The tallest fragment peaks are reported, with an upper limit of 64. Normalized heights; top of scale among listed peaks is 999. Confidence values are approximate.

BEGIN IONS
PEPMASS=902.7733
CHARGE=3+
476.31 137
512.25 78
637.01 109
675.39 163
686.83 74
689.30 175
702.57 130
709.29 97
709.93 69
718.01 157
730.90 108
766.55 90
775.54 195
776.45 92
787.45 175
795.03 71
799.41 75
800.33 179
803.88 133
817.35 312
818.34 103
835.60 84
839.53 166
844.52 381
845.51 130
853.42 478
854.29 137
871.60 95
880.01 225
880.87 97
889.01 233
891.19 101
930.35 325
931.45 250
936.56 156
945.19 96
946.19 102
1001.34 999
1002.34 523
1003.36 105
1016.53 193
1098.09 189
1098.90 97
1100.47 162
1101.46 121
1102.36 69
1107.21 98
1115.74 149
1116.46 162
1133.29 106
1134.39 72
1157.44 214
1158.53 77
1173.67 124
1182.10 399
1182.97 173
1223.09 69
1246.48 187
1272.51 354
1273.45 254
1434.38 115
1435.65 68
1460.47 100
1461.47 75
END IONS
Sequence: SKQPAYTNQDLGMN(deam)GVAIQNVDVDK (confidence 0.95)
Error: +0.5 ppm | Share of listed intensity explained: 77% | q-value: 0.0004 | Measured neutral mass: 2705.298 Da | Residues whose order the peaks leave open: S1-Q3, P4-A5, T7-D10, N20-V21, D24-K25
Peak identities:
1001.34	y9
1002.34	y9 isotope
853.42	b16^2
1182.10	y22^2
844.52	b16-18^2 or y16^2
1272.51	y12
930.35	y8
817.35	y7
1273.45	y12 isotope
889.01	b17^2
880.01	b17-18^2
1157.44	y11
775.54	b14^2
1016.53	y19^2
1098.09	y20^2
1246.48	b11
800.33	y7-17
787.45	y15^2
689.30	y6
675.39	b6
1100.47	y10
1116.46	b10-17 or b21^2
718.01	b13^2
936.56	b18-18^2
476.31	y4
803.88	b15^2
702.57	y13^2
1173.67	b22^2
1101.46	y10 isotope
1434.38	b13
637.01	y12^2
730.90	y14^2
1133.29	b10 or y21^2
818.34	y7 isotope
1460.47	y14
512.25	b5
1158.53	y11 isotope
1461.47	y14 isotope
799.41	y7-18
795.03	b15-18^2
1223.09	b23^2

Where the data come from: Sample: Bemisia tabaci. Enzyme: trypsin. Data were collected on LTQ Orbitrap Velos. Expect fragment mass errors of up to 0.5 m/z.